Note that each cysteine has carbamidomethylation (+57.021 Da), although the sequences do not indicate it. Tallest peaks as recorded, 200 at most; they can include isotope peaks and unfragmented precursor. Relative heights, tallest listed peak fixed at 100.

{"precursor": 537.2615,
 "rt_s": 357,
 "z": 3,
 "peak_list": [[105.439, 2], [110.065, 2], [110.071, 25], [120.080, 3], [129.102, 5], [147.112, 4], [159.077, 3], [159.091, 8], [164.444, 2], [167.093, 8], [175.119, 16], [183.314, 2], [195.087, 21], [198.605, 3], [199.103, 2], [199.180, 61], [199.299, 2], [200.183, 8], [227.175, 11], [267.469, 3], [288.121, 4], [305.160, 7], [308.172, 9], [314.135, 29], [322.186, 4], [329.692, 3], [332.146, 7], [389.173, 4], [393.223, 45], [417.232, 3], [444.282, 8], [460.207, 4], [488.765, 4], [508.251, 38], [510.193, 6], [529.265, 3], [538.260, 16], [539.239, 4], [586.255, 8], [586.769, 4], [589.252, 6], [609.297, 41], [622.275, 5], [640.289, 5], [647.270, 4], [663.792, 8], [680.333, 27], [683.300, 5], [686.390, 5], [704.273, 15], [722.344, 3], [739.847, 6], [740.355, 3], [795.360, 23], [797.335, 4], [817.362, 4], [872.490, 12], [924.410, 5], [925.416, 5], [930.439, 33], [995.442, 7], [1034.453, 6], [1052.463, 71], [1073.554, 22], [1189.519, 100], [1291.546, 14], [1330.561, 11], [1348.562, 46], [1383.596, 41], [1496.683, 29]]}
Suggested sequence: LIGHHGAEDATDAFR 99%
Mods: none | Elemental formula: C69H104N22O23 | Monoisotopic mass: 1608.7645 Da | Mass error: -1.1 ppm | Bonds covered: 14 of 14 | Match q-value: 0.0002 | Residues whose order the peaks leave open: none
Matched peaks: Imm-H at 110.071, Imm-F at 120.080, int GH-CO at 167.093, y1+ at 175.119, int GH at 195.087, a2+ at 199.180, a2+ 13C at 200.183, b2+ at 227.175, y2-NH3+ at 305.160, b6++ at 308.172, y2+ at 322.186, int GHH at 332.146, y3+ at 393.223, y4+ at 508.251, y11-H2O++ at 586.255, y5+ at 609.297, y12++ at 663.792, y6+ at 680.333, y13-H2O++ at 683.300, y14-H2O++ at 739.847, y14-H2O++ 13C at 740.355, y7+ at 795.360, y8+ at 924.410, y8+ 13C at 925.416, b9+ at 930.439, y9+ at 995.442, y10-H2O+ at 1034.453, y10+ at 1052.463, y11+ at 1189.519, y13+ at 1383.596, y14+ at 1496.683

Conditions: The peptides result from digestion with trypsin. For these measurements the instrument was Orbitrap Fusion Lumos.